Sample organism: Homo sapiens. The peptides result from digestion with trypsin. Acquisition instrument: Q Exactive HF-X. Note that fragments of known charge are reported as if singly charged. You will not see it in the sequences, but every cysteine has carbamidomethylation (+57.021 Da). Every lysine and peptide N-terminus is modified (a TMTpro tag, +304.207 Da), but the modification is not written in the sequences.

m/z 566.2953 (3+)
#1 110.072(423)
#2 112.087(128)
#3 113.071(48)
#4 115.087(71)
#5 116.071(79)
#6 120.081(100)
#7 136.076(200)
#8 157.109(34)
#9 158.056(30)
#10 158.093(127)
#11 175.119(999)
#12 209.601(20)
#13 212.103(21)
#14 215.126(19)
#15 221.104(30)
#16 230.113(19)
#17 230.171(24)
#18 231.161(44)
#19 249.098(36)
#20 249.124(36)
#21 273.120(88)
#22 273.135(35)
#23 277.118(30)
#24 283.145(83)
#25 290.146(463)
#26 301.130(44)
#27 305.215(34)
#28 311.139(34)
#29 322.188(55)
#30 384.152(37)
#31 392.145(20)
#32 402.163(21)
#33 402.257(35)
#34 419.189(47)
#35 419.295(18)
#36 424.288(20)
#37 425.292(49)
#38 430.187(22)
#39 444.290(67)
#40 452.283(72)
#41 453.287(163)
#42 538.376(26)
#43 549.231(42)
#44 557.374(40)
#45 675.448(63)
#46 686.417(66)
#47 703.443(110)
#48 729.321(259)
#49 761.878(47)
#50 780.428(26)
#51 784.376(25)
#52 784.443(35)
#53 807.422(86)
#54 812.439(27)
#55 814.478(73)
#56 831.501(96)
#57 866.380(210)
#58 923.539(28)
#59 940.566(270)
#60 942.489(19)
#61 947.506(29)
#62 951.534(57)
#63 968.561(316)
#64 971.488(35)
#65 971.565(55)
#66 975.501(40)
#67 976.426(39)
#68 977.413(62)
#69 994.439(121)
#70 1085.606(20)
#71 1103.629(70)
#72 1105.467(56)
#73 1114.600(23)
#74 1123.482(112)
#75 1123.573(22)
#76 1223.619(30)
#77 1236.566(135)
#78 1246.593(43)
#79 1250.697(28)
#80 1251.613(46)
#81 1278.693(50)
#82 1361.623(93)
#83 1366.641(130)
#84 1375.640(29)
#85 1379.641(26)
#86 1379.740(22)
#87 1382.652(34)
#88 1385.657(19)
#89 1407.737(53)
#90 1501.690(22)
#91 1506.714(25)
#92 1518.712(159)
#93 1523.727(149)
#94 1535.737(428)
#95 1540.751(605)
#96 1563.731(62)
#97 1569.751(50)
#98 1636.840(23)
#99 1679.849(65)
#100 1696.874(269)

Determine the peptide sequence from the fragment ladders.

The precursor appears at m/z 566.2953 with charge 3+; its neutral mass is 1695.864 Da.

Reading the y ions from the C-terminus, with water plus a proton (19.018) as the start:
y1 175.119: +156.101 = R
y2 290.146: +115.027 = D
y3 419.189: +129.043 = E
y5 729.321: +310.132 = a gap that may be F + Y (this step gives no order)
y6 866.380: +137.059 = H
y7 994.439: +128.059 = Q
y8 1123.482: +129.043 = E
y9 1236.566: +113.084 = L/I
From the last y ion to the intact peptide (MH+): 460.31 = R with the terminal +304.21

Start at 1.007 (a proton) and follow the b series from the N-terminus:
b ion 703.443: +702.436 = a gap (residues unknown)
b ion 831.501: +128.058 = Q
b ion 968.561: +137.060 = H
b ion 1278.693: +310.132 = a gap that may be F + Y (this step gives no order)
b ion 1407.737: +129.044 = E
Going from the last b ion to the whole peptide (MH+ minus water): 271.12 = a gap that may be D + R (this step gives no order)

Sequence with mass gaps: RLEQH(310.132 Da)EDR. Read L as L or I.

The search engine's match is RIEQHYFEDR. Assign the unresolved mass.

YF accounts for the 310.132 gap (calc. 310.132).
The peptide's calculated mass is 1695.865 Da.

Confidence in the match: confident
Marked peaks: H immonium = 110.07, R-NH3 immonium = 112.09, F immonium = 120.08, Y immonium = 136.08, y1-H2O = 157.11, y1-NH3 = 158.09, y1 = 175.12, b1^2+ = 231.16, internal FE-CO = 249.12, y2-NH3 = 273.12, internal HY-CO = 273.14, internal FE = 277.12, internal YF-CO = 283.15, y2 = 290.15, internal HY = 301.13, tag ion = 305.22, internal YF = 311.14, internal FED = 392.15, y3-NH3 = 402.16, y3 = 419.19, y4-NH3 = 549.23, b2-NH3 = 557.37, a3 = 675.45, b3-NH3 = 686.42, b3 = 703.44, y5 = 729.32, b9^2+ = 761.88, b4-NH3 = 814.48, b4 = 831.50, y6 = 866.38, a5 = 940.57, b5-NH3 = 951.53, b5 = 968.56, y7-H2O = 976.43, y7-NH3 = 977.41, y7 = 994.44, y8-H2O = 1105.47, b6-NH3 = 1114.60, y8 = 1123.48, y9 = 1236.57, a7 = 1250.70, b7 = 1278.69, a8 = 1379.74, b8 = 1407.74, precursor = 1696.87